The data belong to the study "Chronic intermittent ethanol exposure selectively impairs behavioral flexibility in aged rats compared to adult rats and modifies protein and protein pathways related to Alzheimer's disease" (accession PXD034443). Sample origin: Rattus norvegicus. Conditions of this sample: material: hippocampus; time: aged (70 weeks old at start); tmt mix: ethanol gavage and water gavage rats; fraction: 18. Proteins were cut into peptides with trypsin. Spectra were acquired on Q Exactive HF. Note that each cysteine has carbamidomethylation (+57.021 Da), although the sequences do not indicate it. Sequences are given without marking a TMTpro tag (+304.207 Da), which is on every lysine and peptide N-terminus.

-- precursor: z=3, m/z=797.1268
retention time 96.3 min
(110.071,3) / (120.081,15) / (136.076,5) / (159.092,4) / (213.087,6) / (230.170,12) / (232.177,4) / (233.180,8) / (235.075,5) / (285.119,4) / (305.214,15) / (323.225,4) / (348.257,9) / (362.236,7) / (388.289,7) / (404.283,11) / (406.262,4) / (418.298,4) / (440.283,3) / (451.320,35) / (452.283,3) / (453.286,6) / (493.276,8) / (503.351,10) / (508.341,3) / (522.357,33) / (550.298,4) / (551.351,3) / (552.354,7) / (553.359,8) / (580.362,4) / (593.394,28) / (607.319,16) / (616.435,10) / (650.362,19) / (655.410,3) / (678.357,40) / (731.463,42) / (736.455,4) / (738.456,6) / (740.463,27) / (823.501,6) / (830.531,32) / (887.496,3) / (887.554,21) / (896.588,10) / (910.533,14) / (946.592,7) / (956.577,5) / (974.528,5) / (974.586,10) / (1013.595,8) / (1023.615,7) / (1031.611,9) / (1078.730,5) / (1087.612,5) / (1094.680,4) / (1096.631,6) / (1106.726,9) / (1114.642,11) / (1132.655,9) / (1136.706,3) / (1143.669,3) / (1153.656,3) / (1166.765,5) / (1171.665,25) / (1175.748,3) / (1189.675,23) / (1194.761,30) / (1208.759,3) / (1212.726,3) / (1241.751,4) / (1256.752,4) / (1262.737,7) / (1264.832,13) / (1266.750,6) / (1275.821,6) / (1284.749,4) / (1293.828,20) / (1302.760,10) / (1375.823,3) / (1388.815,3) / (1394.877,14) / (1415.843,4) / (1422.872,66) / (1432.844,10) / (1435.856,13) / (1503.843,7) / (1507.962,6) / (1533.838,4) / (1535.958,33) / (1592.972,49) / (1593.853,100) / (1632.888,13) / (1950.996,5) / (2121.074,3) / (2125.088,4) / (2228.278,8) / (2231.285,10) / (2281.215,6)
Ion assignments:
| m/z | ion |
|---|---|
| 451.320 | y(1) |
| 522.357 | y(2) |
| 593.394 | y(3) |
| 740.463 | y(4) |
| 887.496 | y(5) |
| 974.528 | y(6) |
| 1087.612 | y(7) |
| 404.283 | b(1) |
| 503.351 | b(2) |
| 616.435 | b(3) |
| 731.463 | b(4) |
| 830.531 | b(5) |
| 887.554 | b(6) |
| 974.586 | b(7) |
| 1031.611 | b(8) |
| 1132.655 | b(9) |
| 1189.675 | b(10) |
| 1302.760 | b(11) |
| 1415.843 | b(12) |
| 823.501 | y(5)-CH4SO |
| 910.533 | y(6)-CH4SO |
| 1023.615 | y(7)-CH4SO |
| 1136.706 | y(8)-CH4SO |
| 956.577 | b(7)-H2O |
| 1013.595 | b(8)-H2O |
| 1114.642 | b(9)-H2O |
| 1171.665 | b(10)-H2O |
| 1284.749 | b(11)-H2O |
| 946.592 | a(7) |
| 120.081 | imm. F |
| 305.214 | cleaved tag |
Rank 1: VVLDVGSGTGILSM(+15.99)FAAK
Certainty: 0.99
Modified residues: oxidation on M14
Calculated mass: 2388.3584 Da
Precursor error: +0.1 ppm
Backbone bonds with an ion: 17 of 17
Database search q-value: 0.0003
Neutral mass: 2388.359 Da